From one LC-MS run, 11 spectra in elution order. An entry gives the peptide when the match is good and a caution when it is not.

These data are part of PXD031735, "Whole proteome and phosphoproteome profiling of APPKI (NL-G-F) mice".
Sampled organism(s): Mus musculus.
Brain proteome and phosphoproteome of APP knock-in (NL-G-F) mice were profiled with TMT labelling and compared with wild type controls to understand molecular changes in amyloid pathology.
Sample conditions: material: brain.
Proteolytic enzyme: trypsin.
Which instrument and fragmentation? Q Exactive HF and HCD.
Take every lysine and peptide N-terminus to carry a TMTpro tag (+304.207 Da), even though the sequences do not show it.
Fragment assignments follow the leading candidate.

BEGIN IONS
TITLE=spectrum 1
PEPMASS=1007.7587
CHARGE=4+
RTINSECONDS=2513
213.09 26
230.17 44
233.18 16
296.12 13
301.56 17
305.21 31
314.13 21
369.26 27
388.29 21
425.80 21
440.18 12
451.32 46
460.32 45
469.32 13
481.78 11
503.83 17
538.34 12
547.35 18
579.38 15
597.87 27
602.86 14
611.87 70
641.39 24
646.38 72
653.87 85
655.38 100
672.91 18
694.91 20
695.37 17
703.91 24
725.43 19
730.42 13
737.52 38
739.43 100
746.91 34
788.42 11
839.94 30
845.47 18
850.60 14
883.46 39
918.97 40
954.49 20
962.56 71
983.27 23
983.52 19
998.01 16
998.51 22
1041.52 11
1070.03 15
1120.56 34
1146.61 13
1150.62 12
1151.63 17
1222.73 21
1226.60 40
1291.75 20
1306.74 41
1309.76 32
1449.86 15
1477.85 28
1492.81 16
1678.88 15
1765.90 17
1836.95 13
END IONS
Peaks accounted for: y1 = 451.32, y2 = 579.38, y6 = 962.56, y6++ = 481.78, y9 = 1306.74, y9++ = 653.87, y11 = 1492.81, y11++ = 746.91, y13 = 1678.88, y13++ = 839.94, y14 = 1765.90, y14++ = 883.46, y15 = 1836.95, y15++ = 918.97, y16++ = 954.49, y17++ = 998.01, y18++ = 1041.52, y19++ = 1070.03, y20++ = 1120.56, y22++ = 1226.60, b1 = 737.52, b1++ = 369.26, b2 = 850.60, b2++ = 425.80, b3++ = 469.32, b9++ = 788.42, b3-H2O++ = 460.32, b4-H3PO4++ = 503.83, b5-H3PO4++ = 547.35, b6-H3PO4 = 1222.73, b6-H3PO4++ = 611.87, b7-H3PO4 = 1309.76, b7-H3PO4++ = 655.38, b7-H2O++ = 695.37, b8-H3PO4++ = 703.91, b9-H3PO4 = 1477.85, b9-H3PO4++ = 739.43, b11-H3PO4++ = 845.47, internal PD = 213.09, internal ESP-H2O = 296.12, internal ESP = 314.13, intact tag = 305.21, y17++ isotope = 998.51
Peptide call: KLSS[Phospho]SESPAPDTGSSAASGEADTSRPGTQQK picked at isotope +1 (0.60); KLS[Phospho]SSESPAPDTGSSAASGEADTSRPGTQQK picked at isotope +1 (0.30); KLSSS[Phospho]ESPAPDTGSSAASGEADTSRPGTQQK picked at isotope +1 (0.10)
Protein match: Kinesin-like protein KIF21A (Kif21a, Q9QXL2)

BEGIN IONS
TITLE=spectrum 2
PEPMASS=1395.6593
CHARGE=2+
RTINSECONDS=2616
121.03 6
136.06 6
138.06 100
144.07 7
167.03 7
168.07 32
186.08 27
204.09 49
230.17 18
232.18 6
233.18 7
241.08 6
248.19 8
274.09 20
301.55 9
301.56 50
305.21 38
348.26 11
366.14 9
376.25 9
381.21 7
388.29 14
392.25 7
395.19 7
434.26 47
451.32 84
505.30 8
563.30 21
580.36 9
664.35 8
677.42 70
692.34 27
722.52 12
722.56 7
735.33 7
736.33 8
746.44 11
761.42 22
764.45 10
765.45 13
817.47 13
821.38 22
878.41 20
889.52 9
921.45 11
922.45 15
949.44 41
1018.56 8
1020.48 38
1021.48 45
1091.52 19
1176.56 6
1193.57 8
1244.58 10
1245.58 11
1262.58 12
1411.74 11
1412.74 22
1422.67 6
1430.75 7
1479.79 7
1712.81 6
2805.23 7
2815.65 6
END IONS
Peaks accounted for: y1 = 451.32, y2 = 580.36, y3 = 677.42, y8 = 1244.58, b1 = 434.26, b2 = 563.30, b3 = 692.34, b4 = 821.38, b5 = 878.41, b6 = 949.44, b7 = 1020.48, b8 = 1091.52, y4-H3PO4 = 746.44, y5-H3PO4 = 817.47, y11-H3PO4 = 1411.74, a3 = 664.35, a6 = 921.45, internal PPAE = 395.19, intact tag = 305.21, a6 isotope = 922.45, b7 isotope = 1021.48, y8 isotope = 1245.58, y11-H3PO4 isotope = 1412.74
Peptide call: EEEEGAAATSPPAEEAAS[Phospho]PEK picked at isotope +2 (0.98)
Chemical formula: C102[13C]14H185N24[15N]4O48P
Protein match: Neurofilament heavy polypeptide (Nefh, P19246)

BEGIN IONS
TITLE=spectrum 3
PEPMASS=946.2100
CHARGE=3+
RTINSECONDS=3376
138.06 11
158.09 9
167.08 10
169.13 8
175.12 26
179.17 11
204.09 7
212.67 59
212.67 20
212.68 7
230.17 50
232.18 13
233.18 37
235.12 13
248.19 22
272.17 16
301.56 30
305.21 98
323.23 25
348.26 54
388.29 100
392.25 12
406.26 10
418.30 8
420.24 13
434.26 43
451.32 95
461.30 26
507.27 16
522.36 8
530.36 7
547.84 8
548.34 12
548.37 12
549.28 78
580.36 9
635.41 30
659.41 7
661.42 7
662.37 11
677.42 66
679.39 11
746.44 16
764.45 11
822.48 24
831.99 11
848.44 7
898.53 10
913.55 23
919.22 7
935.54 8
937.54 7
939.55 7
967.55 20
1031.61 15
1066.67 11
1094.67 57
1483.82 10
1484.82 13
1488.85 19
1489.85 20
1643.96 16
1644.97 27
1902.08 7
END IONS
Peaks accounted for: y1 = 451.32, y2 = 580.36, y3 = 677.42, b1 = 434.26, b2 = 549.28, b3 = 662.37, b4 = 1094.67, b4++ = 547.84, b8 = 1488.85, y3-H2O = 659.41, y4-H3PO4 = 746.44, y10-H3PO4 = 1643.96, y10-H3PO4++ = 822.48, a1 = 406.26, a4 = 1066.67, internal DIK = 661.42, internal PPAEAK = 898.53, intact tag = 305.21, b4++ isotope = 548.34, b8 isotope = 1489.85, y10-H3PO4 isotope = 1644.97
Peptide call: EDIKPPAEAKS[Phospho]PEK picked at isotope +1 (0.99)
Chemical formula: C99[13C]28H212N21[15N]8O39P
Protein match: Neurofilament heavy polypeptide (Nefh, P19246)

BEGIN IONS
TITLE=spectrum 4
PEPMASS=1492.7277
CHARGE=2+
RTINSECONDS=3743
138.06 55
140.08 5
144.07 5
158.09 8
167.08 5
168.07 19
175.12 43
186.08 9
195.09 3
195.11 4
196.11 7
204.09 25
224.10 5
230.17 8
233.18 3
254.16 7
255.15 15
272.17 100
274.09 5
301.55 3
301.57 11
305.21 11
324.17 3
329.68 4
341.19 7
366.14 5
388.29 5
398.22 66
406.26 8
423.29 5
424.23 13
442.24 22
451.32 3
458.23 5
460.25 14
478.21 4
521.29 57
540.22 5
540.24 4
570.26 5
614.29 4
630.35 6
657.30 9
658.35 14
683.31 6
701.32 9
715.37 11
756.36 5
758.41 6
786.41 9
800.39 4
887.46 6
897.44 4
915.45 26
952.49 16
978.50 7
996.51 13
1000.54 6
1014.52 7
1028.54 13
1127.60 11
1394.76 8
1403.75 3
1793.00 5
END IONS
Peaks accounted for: y1 = 175.12, y2 = 272.17, y4 = 540.22, b1 = 406.26, b2 = 521.29, b3 = 658.35, b4 = 715.37, b5 = 786.41, b6 = 915.45, b7 = 1028.54, b8 = 1127.60, y1-NH3 = 158.09, y2-H2O = 254.16, y2-NH3 = 255.15, y3-H3PO4 = 341.19, y4-H3PO4 = 442.24, y6-H3PO4 = 614.29, y7-H3PO4 = 701.32, y8-H3PO4 = 800.39, y10-H3PO4 = 996.51, b6-H2O = 897.44, a3 = 630.35, a5 = 758.41, a6 = 887.46, a7 = 1000.54, internal HG = 195.09, intact tag = 305.21
Peptide call: TDHGAEIVYKS[Phospho]PVVSGDTS[Phospho]PR picked at isotope +1 (0.85); TDHGAEIVY[Phospho]KSPVVSGDTS[Phospho]PR picked at isotope +1 (0.15)
Chemical formula: C111[13C]14H203N29[15N]4O46P2
Protein match: Microtubule-associated protein tau (Mapt, P10637)

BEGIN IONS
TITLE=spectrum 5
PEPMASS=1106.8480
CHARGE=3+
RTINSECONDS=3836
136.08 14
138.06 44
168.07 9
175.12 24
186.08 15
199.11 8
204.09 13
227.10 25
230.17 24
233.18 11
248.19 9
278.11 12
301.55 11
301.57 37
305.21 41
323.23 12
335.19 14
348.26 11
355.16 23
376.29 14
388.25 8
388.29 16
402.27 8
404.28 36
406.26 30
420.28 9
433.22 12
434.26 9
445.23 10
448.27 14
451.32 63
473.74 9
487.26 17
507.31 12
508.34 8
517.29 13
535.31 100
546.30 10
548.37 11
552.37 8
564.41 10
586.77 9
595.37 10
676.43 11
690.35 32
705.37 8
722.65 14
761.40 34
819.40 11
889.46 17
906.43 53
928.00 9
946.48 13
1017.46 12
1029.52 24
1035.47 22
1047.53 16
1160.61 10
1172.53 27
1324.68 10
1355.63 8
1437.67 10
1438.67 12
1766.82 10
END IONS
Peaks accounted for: y1 = 175.12, y4 = 433.22, y5 = 546.30, y7 = 690.35, y8 = 819.40, y9 = 906.43, y10 = 1035.47, y11 = 1172.53, y11++ = 586.77, b1 = 406.26, b2 = 535.31, b4 = 761.40, b5 = 889.46, b6 = 946.48, b7 = 1047.53, b8 = 1160.61, y10-H2O = 1017.46, b2-H2O = 517.29, b7-H2O = 1029.52, a2 = 507.31, internal EP-CO = 199.11, internal EP = 227.10, internal PEQ = 355.16, immonium Y = 136.08, intact tag = 305.21
Peptide call: TEPEQGTLYS[Phospho]PEQTSLHESEGSLGNSR picked at isotope +1 (0.60); TEPEQGTLYSPEQTS[Phospho]LHESEGSLGNSR picked at isotope +1 (0.15); TEPEQGTLYSPEQT[Phospho]SLHESEGSLGNSR picked at isotope +1 (0.10); TEPEQGTLY[Phospho]SPEQTSLHESEGSLGNSR picked at isotope +1 (0.10)
Protein match: Plakophilin-4 (Pkp4, Q68FH0)

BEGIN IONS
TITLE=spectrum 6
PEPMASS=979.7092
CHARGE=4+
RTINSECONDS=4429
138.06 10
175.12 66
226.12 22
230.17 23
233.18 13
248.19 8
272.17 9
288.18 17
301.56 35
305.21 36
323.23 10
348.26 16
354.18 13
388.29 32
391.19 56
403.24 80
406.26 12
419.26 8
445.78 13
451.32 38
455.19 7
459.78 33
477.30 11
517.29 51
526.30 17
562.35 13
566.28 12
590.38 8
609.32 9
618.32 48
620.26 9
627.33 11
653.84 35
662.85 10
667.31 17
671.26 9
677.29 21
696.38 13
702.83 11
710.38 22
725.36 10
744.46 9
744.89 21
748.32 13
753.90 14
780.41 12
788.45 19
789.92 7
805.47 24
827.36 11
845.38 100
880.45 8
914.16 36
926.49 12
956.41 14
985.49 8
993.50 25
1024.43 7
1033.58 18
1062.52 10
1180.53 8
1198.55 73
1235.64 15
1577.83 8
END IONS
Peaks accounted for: y1 = 175.12, y3 = 391.19, y6 = 620.26, y7 = 677.29, y8 = 748.32, y9 = 845.38, y12 = 1198.55, y14++ = 880.45, y16++ = 993.50, b1 = 419.26, b2++ = 288.18, b6++ = 566.28, b8++ = 667.31, b9++ = 702.83, y9-H2O = 827.36, y10-NH3 = 956.41, y12-H2O = 1180.53, b4-H3PO4 = 805.47, b4-H3PO4++ = 403.24, b5-H3PO4++ = 459.78, b6-H3PO4 = 1033.58, b6-H3PO4++ = 517.29, b8-H3PO4 = 1235.64, b8-H3PO4++ = 618.32, b9-H3PO4++ = 653.84, b10-H3PO4++ = 710.38, b11-H3PO4++ = 753.90, b12-H3PO4 = 1577.83, internal PQ = 226.12, internal PQQ = 354.18, internal PAGGGD = 455.19, internal EK = 562.35, internal PEKE = 788.45, intact tag = 305.21
Peptide call: NRFT[Phospho]IDSDAISASS[Phospho]PEKEPQQPAGGGDTDR picked at isotope +1 (0.85); NRFT[Phospho]IDSDAISAS[Phospho]SPEKEPQQPAGGGDTDR picked at isotope +1 (0.15)
Chemical formula: C145[13C]14H256N42[15N]4O64P2
Protein match: Rho guanine nucleotide exchange factor TIAM1 (Tiam1, Q60610)

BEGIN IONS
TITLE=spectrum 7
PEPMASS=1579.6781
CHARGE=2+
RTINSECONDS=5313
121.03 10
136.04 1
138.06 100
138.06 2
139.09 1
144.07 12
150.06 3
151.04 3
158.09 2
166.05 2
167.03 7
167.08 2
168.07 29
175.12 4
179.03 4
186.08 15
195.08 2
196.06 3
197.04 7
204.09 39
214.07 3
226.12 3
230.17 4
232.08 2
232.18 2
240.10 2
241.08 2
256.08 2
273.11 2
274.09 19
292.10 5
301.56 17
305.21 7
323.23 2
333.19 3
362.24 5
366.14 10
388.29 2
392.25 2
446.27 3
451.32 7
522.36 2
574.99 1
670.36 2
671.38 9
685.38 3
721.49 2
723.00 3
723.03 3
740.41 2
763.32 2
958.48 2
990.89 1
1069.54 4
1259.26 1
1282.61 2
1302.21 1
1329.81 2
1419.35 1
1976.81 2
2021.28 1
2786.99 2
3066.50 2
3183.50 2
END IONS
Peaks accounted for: y1 = 175.12, y3 = 333.19, y4 = 446.27, y6 = 671.38, b1 = 362.24, b4 = 685.38, b7 = 958.48, y1-NH3 = 158.09, y7-H3PO4 = 740.41, y10-H3PO4 = 1069.54, intact tag = 305.21
Peptide call: GPPEGSETM[Oxidation]PYIDES[Phospho]PTMS[Phospho]PQLSAR picked at isotope +1 (0.55); GPPEGSET[Phospho]M[Oxidation]PYIDESPTMS[Phospho]PQLSAR picked at isotope +1 (0.25); GPPEGSETM[Oxidation]PY[Phospho]IDESPTMS[Phospho]PQLSAR picked at isotope +1 (0.05)
Protein match: Active breakpoint cluster region-related protein (Abr, Q5SSL4)

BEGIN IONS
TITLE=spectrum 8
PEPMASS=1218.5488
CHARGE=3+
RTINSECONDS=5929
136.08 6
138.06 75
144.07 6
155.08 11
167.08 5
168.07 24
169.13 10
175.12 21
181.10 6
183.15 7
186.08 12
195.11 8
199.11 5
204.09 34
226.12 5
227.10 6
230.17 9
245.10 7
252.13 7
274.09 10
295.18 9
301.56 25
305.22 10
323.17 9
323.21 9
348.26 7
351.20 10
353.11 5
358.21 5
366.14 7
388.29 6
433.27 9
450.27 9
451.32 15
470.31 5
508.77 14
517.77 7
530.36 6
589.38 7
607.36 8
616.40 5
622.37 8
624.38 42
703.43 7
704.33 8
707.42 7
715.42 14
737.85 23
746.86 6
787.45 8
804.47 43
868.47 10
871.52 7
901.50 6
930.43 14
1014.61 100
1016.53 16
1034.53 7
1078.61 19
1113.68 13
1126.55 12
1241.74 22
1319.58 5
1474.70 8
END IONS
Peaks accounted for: y1 = 175.12, y4 = 470.31, y6 = 624.38, y8 = 868.47, y10 = 1078.61, b1 = 433.27, b2 = 589.38, y6-NH3 = 607.36, y7-CH4SO = 707.42, y8-CH4SO = 804.47, y10-CH4SO = 1014.61, y11-CH4SO = 1113.68, y13-CH4SO = 1241.74, b4-H3PO4 = 715.42, b4-H3PO4++ = 358.21, b5-H3PO4 = 901.50, b6-H3PO4 = 1016.53, b6-H3PO4++ = 508.77, b10-H3PO4 = 1474.70, b10-H3PO4++ = 737.85, internal PGP = 252.13, internal PGPV = 351.20, internal PGPVV = 450.27, immonium Y = 136.08, intact tag = 305.22
Peptide call: QRGS[Phospho]WDSQQDGSGYES[Phospho]DGAVPLPM[Oxidation]PGPVVR picked at isotope +1 (0.25); QRGS[Phospho]WDSQQDGSGY[Phospho]ESDGAVPLPM[Oxidation]PGPVVR picked at isotope +1 (0.25); QRGS[Phospho]WDSQQDGS[Phospho]GYESDGAVPLPM[Oxidation]PGPVVR picked at isotope +1 (0.25)

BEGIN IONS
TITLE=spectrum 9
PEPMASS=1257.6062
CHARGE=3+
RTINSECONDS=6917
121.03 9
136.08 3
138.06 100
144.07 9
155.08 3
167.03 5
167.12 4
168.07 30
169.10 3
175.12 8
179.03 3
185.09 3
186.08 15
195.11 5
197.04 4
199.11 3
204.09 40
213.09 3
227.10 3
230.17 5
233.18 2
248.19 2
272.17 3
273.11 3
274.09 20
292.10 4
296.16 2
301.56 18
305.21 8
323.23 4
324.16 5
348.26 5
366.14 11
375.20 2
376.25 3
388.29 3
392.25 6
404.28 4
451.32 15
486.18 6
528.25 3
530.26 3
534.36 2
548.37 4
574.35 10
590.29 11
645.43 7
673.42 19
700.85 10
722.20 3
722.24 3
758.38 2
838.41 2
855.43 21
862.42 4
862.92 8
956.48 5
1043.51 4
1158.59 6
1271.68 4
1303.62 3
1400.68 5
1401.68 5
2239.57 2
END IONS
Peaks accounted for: y1 = 175.12, y6 = 590.29, y8 = 758.38, y9 = 855.43, y10 = 956.48, y11 = 1043.51, y13 = 1303.62, y14 = 1400.68, y14++ = 700.85, y17++ = 862.42, b1 = 392.25, y9-NH3 = 838.41, b3-H3PO4 = 574.35, b4-H3PO4 = 673.42, b9-H3PO4 = 1158.59, b10-H3PO4 = 1271.68, internal PPT = 296.16, internal PPE = 324.16, internal PGSED = 486.18, immonium Y = 136.08, intact tag = 305.21, y17++ isotope = 862.92, y14 isotope = 1401.68
Peptide call: SLS[Phospho]VPGSEDIPPPPTTSPPEPPYSTPPAPSSSGR picked at isotope +1 (0.85)
Chemical formula: C157[13C]7H255N38[15N]2O59P
Protein match: SH3 and multiple ankyrin repeat domains protein 1 (Shank1, D3YZU1)

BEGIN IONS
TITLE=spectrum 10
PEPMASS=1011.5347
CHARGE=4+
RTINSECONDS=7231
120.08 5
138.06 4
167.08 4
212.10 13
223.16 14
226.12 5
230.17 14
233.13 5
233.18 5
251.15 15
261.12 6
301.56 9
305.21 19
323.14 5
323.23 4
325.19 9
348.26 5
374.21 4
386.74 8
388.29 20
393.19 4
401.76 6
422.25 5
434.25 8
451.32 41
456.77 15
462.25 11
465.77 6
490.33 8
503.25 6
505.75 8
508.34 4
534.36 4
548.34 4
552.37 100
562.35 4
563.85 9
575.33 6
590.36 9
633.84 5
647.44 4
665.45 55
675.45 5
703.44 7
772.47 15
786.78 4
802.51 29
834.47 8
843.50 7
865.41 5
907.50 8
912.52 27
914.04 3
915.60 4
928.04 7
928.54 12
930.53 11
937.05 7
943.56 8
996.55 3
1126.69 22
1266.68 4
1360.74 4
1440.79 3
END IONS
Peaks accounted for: y1 = 451.32, y2 = 552.37, y3 = 665.45, y4 = 802.51, y4++ = 401.76, y5 = 915.60, y7 = 1126.69, y7++ = 563.85, b1 = 434.25, b2 = 590.36, b3 = 703.44, y2-H2O = 534.36, y3-H2O = 647.44, b4-H3PO4 = 772.47, b4-H3PO4++ = 386.74, b5-H3PO4 = 843.50, b5-H3PO4++ = 422.25, b6-H3PO4 = 930.53, b6-H3PO4++ = 465.77, b6-H2O++ = 505.75, b11-H3PO4 = 1440.79, b12-H3PO4++ = 937.05, a3 = 675.45, internal PN = 212.10, internal LH-CO = 223.16, internal PQ = 226.12, internal PY-CO = 233.13, internal LH = 251.15, internal PY = 261.12, internal PNL = 325.19, internal PYL = 374.21, internal PNLH = 462.25, internal GK = 490.33, internal PYLE = 503.25, internal PNLHI = 575.33, internal PQEVGK = 943.56, immonium F = 120.08, intact tag = 305.21
Peptide call: ERLS[Phospho]ASPQEVGKPYLES[Phospho]FQPNLHITK picked at isotope +2 (0.65); ERLS[Phospho]ASPQEVGKPY[Phospho]LESFQPNLHITK picked at isotope +2 (0.30)
Protein match: Reticulon-4 (Rtn4, Q99P72)

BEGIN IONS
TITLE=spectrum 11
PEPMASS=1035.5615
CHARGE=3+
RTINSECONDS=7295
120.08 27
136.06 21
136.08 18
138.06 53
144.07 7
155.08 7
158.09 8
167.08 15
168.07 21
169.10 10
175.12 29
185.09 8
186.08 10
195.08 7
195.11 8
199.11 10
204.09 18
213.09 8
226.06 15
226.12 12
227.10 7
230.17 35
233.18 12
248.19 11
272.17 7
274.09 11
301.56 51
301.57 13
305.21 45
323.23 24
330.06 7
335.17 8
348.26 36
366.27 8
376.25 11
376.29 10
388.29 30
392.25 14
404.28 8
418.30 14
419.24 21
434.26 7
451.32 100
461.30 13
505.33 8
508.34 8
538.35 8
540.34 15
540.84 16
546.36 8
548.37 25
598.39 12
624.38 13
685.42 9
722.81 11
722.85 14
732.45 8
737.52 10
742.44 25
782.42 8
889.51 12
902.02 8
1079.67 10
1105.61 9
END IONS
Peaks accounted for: y1 = 451.32, y2 = 598.39, y3 = 685.42, y4 = 742.44, y5 = 889.51, b1 = 737.52, b5 = 1079.67, b5++ = 540.34, b7-H3PO4++ = 624.38, immonium F = 120.08, intact tag = 305.21, b5++ isotope = 540.84
Peptide call: KLGGDVS[Phospho]PTQIDVSQFGSFK picked at isotope +2 (0.85)
Chemical formula: C118[13C]21H224N27[15N]6O43P
Protein match: Microtubule-associated protein 1B (Map1b, P14873)